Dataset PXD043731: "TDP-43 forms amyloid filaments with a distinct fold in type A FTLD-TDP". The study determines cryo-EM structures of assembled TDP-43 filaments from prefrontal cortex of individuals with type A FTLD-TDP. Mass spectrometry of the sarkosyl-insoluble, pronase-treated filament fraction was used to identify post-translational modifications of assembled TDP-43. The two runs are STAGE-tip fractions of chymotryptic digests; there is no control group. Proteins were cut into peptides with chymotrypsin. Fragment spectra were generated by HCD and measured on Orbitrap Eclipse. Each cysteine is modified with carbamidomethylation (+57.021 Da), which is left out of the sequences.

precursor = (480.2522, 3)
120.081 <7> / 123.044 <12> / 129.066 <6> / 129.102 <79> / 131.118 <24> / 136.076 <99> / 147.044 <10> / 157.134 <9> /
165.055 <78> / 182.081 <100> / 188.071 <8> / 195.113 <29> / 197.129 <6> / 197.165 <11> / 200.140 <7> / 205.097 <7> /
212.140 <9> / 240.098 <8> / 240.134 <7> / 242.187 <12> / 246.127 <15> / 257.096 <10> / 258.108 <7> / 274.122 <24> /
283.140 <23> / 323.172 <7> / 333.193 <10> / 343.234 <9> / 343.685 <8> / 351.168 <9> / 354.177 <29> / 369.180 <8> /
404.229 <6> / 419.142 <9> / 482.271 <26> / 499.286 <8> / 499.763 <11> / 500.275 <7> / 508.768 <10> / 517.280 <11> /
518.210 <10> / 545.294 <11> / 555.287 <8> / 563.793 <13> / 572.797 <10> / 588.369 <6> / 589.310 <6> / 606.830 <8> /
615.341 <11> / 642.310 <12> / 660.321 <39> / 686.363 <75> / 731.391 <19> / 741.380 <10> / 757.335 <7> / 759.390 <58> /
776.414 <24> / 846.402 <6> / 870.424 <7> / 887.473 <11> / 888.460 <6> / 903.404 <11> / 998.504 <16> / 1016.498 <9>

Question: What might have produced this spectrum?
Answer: KLTSDDVKEQIY (very high, 99%)

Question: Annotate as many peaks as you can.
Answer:
- 182.081: y1 +Y
- 242.187: b2 +KL
- 343.234: b3 +T
- 545.294: b5 +SD
- 660.321: b6 +D
- 759.390: b7 +V
- 508.768: b9^2+ +KE
- 572.797: b10^2+ +Q
- 642.310: b6-18
- 741.380: b7-18
- 499.763: b9-18^2+
- 563.793: b10-18^2+
- 731.391: a7
- 419.142: int. TSDD
- 499.286: int. KEQI
- 136.076: immonium Y

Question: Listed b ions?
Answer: b2, b3, b5, b6, b7, b9 and b10.

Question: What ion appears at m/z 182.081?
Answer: m/z 182.081 represents y1, namely the last residue (Y), charge 1+.